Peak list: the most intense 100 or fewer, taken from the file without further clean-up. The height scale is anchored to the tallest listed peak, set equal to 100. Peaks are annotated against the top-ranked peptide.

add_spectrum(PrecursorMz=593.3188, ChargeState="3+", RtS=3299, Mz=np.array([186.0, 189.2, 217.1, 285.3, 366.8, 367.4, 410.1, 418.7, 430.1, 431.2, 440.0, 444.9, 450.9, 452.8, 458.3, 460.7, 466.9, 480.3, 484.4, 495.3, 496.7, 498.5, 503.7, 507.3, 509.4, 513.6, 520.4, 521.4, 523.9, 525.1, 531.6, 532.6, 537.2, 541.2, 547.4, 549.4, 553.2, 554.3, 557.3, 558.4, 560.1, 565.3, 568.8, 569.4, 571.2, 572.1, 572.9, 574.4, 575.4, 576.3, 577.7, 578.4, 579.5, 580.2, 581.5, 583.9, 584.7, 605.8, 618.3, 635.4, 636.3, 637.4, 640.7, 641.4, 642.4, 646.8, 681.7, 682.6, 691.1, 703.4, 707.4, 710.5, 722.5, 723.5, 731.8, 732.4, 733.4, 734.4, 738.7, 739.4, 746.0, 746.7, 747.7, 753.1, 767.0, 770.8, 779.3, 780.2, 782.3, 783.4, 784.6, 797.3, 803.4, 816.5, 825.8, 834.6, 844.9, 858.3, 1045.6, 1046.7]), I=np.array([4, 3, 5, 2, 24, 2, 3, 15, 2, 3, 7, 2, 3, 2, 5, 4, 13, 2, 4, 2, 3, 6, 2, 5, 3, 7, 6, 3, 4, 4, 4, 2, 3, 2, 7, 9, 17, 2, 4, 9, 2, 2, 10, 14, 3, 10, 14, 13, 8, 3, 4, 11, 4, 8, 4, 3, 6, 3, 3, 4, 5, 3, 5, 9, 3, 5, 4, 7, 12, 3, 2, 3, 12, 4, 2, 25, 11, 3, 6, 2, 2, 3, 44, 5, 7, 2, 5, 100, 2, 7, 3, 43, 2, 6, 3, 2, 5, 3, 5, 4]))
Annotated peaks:
636.3 → y6
783.4 → y7 +F
691.1 → y13(2+)
747.7 → y14(2+) +L
797.3 → y15(2+) +V
285.3 → b2 +K(+57.02)V
572.1 → b10(2+)
784.6 → y7 M+1
Top candidate: K(+57.02)VLSNMGAHFGGYLVK
Probability correct: 70%
Could also be: (+57.02)-KVLSNMGAHFGGYLVK [15%]
The fragments leave the site open.

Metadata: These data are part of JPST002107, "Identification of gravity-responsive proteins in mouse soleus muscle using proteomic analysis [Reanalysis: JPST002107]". Taxonomy: Mus musculus. Sample conditions: strain: C57BL/6J; material: soleus muscle; treatment: hypergravity. Protease used: trypsin. Data acquired on LTQ Orbitrap Elite. The fragment scans are low resolution (about ±0.5 m/z).